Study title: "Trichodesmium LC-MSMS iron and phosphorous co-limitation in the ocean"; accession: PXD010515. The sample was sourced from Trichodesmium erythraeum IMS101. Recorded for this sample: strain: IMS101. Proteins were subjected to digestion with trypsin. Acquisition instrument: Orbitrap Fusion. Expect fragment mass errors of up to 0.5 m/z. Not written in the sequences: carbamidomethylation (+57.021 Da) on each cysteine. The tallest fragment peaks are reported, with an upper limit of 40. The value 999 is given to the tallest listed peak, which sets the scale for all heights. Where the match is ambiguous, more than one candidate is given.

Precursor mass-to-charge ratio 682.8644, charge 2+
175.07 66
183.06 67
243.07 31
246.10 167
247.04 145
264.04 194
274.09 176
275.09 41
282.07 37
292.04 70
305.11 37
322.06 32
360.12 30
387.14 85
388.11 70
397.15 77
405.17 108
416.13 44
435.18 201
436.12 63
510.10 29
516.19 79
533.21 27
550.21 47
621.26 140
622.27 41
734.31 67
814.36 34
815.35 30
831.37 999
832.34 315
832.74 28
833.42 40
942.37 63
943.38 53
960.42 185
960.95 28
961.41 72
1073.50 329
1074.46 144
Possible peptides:
- QYLEPIADIFR (high, 99%)
Modified residues: none | Calculated monoisotopic mass: 1363.7136 Da | Bond coverage: 9 of 10 | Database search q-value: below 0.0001 | Protein match: DUF4079 domain-containing protein (Tery_3865, Q10XX0) | Protein positions: 5-15 | Taxon: Trichodesmium erythraeum | Observed mass: 1363.714 Da | Order taken from the database: Q1-Y2
Peak labels: y1 at 175.07; a2 at 264.04; b2-H2O at 274.09; b2 at 292.04; y2-NH3 at 305.11; y2 at 322.06; b3-H2O at 387.14; b3 at 405.17; y7^2 at 416.13; y3 at 435.18; y3 13C at 436.12; b4-H2O at 516.19; y4-NH3 at 533.21; y4 at 550.21; y5 at 621.26; y5 13C at 622.27; y6 at 734.31; y7-NH3 at 814.36; b7 at 815.35; y7 at 831.37; y7 13C at 832.34; y8-H2O at 942.37; y8 at 960.42; y9 at 1073.50; y9 13C at 1074.46